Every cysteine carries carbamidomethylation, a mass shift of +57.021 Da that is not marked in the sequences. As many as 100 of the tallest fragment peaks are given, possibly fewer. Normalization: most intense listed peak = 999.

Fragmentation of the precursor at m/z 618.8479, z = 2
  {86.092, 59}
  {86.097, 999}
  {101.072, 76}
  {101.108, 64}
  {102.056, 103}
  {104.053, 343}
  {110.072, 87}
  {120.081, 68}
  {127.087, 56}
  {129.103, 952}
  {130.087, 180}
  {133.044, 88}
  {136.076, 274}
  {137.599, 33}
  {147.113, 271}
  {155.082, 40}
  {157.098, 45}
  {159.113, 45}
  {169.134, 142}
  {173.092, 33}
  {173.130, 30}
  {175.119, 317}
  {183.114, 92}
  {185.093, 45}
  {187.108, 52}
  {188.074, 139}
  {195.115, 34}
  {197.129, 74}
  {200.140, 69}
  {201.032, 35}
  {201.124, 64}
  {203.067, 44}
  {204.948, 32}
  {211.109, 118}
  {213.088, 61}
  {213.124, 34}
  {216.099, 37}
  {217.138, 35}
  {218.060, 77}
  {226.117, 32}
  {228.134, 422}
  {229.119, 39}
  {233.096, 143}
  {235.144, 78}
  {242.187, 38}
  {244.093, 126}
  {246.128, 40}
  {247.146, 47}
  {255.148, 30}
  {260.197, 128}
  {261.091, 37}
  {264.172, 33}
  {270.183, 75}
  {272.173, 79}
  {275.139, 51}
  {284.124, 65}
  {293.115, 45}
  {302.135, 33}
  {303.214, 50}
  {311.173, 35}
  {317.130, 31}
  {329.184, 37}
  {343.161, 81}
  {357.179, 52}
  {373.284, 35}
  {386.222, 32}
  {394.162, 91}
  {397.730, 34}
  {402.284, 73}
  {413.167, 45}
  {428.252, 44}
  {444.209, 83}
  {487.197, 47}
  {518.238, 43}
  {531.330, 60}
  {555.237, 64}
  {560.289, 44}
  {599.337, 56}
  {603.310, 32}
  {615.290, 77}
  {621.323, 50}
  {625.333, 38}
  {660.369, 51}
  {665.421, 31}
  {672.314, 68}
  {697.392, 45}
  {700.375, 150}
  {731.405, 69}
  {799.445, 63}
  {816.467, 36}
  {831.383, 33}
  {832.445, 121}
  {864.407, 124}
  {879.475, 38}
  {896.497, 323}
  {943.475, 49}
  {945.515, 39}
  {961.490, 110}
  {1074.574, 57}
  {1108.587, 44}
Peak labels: 86.097 immonium L/I | 101.072 immonium Q | 101.108 a1 | 102.056 immonium E | 129.103 y1-H2O | 130.087 y1-NH3 | 136.076 immonium Y | 147.113 y1 | 242.187 y2-H2O | 260.197 y2 | 264.172 a2 | 275.139 b2-NH3 | 311.173 TVQ-H2O internal | 329.184 TVQ internal | 343.161 VQD internal | 357.179 QDI internal | 373.284 y3 | 394.162 YET internal | 444.209 TVQD internal | 599.337 y5-NH3 | 603.310 b5-H2O | 621.323 b5 | 799.445 y7-NH3 | 816.467 y7 | 864.407 b7 | 945.515 y8 | 1108.587 y9
Sequence: KYETVQDILK, probability 99%
Modified residues: none | Elemental formula: C56H93N13O18 | Error: +4.1 ppm | Intensity explained: 42% | Source protein: DNA topoisomerase 2-beta (TOP2B, Q02880) | Protein positions: 1032-1041 | Stretches of unproven order: T4-V5, Q6-D7

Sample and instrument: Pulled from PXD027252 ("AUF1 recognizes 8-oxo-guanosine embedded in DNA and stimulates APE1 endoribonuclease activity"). Origin (species): Homo sapiens. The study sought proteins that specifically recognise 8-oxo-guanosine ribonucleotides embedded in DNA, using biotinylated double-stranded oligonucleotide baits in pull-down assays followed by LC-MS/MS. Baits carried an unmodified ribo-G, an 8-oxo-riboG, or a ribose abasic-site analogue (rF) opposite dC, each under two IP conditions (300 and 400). The proteins underwent trypsin digestion. The spectra come from Q Exactive, and fragmentation was by HCD.